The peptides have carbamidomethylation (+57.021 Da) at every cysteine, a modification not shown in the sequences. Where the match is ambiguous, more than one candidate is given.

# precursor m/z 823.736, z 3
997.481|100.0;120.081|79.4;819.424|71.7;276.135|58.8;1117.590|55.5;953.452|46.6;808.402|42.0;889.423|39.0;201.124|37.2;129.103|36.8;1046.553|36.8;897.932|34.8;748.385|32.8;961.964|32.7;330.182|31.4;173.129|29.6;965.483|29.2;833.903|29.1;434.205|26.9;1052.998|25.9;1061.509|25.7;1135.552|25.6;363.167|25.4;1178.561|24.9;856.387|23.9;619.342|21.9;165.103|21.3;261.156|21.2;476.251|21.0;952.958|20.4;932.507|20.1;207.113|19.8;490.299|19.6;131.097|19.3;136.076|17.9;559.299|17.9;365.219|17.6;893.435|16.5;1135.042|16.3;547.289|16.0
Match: ISFQAQQDM[+15.9949]SSIANLAEETKNK, firm
Calculated mass: 2468.1853 Da
Species: Arabidopsis thaliana
Order not shown by the fragments: D8-I12, T19-K20, N21-K22
Ions assigned:
997.481|100.0 [y18²⁺];120.081|79.4 [immonium F];819.424|71.7 [y7];276.135|58.8 [int FQ];1117.590|55.5 [y10];953.452|46.6 [y17-NH3²⁺];808.402|42.0 [unassigned];889.423|39.0 [y16-NH3²⁺];201.124|37.2 [b2];129.103|36.8 [y1-H2O];1046.553|36.8 [y9];897.932|34.8 [y16²⁺];748.385|32.8 [y6];961.964|32.7 [y17²⁺];330.182|31.4 [b3-H2O];173.129|29.6 [a2];965.483|29.2 [y18-CH4SO²⁺];833.903|29.1 [y15²⁺];434.205|26.9 [int SFQA];1052.998|25.9 [y19-NH3²⁺];1061.509|25.7 [y19²⁺];1135.552|25.6 [y20²⁺ 13C];363.167|25.4 [int SFQ];1178.561|24.9 [y21²⁺];856.387|23.9 [unassigned];619.342|21.9 [y5];165.103|21.3 [unassigned];261.156|21.2 [y2];476.251|21.0 [b4];952.958|20.4 [y17-H2O²⁺];932.507|20.1 [y8];207.113|19.8 [unassigned];490.299|19.6 [y4];131.097|19.3 [unassigned];136.076|17.9 [unassigned];559.299|17.9 [y10²⁺];365.219|17.6 [unassigned];893.435|16.5 [unassigned];1135.042|16.3 [y20²⁺];547.289|16.0 [b5]

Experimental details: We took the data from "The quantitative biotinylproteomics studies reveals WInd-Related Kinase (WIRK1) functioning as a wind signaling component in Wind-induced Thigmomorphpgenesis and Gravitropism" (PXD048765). The analysed material came from Arabidopsis thaliana. Recorded for this sample: material: aerial parts; treatment: wind 4 m/s for 5 min; genotype: MKK2-TurboID transgenic. What were the spectra measured on? Orbitrap Fusion Lumos.